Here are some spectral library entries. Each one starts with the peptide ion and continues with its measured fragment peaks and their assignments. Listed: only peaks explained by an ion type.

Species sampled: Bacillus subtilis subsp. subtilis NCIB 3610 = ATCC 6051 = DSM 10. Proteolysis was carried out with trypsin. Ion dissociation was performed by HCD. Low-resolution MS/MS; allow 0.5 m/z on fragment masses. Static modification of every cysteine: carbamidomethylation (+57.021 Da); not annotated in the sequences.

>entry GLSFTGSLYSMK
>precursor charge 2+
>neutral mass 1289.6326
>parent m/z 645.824
mz | Relative | Annotation
240.10 | 295 | b3-H2O
258.07 | 368 | b3
278.15 | 177 | y2
365.17 | 419 | y3
377.23 | 98 | a4
387.12 | 109 | b4-H2O
488.16 | 132 | b5-H2O
510.14 | 89 | y4-H2O
528.15 | 330 | y4
529.11 | 105 | y4 iso1
636.59 | 101 | precursor-H2O^2
641.35 | 102 | y5
728.32 | 175 | y6
785.28 | 860 | y7
786.37 | 160 | y7 iso1
886.35 | 999 | y8
887.38 | 232 | y8 iso1
1015.45 | 100 | y9-H2O
1033.40 | 251 | y9
1034.39 | 97 | y9 iso1
1120.44 | 461 | y10
1121.32 | 270 | y10 iso1
//
Match probability: 0.99

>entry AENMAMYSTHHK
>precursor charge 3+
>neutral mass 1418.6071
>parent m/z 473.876
mz | Relative | Annotation
201.09 | 677 | b2
266.11 | 264 | y2-H2O
284.26 | 518 | y2
287.10 | 160 | a3
305.25 | 256 | y5^2
386.73 | 386 | y6^2
421.24 | 259 | y3
428.12 | 165 | b4-H2O
446.15 | 163 | b4
452.39 | 466 | y7^2
487.94 | 554 | y8^2
522.37 | 198 | y4
553.36 | 361 | y9^2
601.41 | 139 | y10-H2O^2
609.22 | 680 | y5
610.51 | 928 | y10^2
675.02 | 186 | y11^2
772.25 | 999 | y6
773.32 | 395 | y6 iso1
903.34 | 600 | y7
904.45 | 346 | y7 iso1
974.42 | 659 | y8
975.43 | 324 | y8 iso1
//
Match probability: 0.99

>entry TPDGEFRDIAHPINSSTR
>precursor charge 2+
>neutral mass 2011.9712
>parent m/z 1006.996
mz | Relative | Annotation
433.25 | 77 | y4-NH3
548.23 | 397 | y10^2
647.31 | 162 | b6
757.88 | 635 | y13^2
774.31 | 328 | y7
890.62 | 61 | a8
908.41 | 561 | y16^2
911.67 | 223 | y8
982.41 | 74 | y9
998.85 | 999 | precursor-NH3^2
1095.45 | 91 | y10
//
Match probability: 0.99

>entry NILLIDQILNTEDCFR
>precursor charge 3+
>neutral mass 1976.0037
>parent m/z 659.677
mz | Relative | Annotation
211.07 | 152 | b2-NH3
228.13 | 999 | b2
341.26 | 798 | b3
454.26 | 513 | b4
455.23 | 139 | b4 iso1
482.16 | 367 | y3
567.27 | 186 | b5
597.13 | 367 | y4
598.10 | 170 | y4 iso1
726.32 | 343 | y5
810.47 | 393 | b7
811.52 | 160 | b7 iso1
827.28 | 342 | y6
828.23 | 166 | y6 iso1
941.24 | 809 | y7
942.30 | 576 | y7 iso1
1036.49 | 229 | b9
1054.33 | 466 | y8
1055.33 | 375 | y8 iso1
//
Match probability: 0.99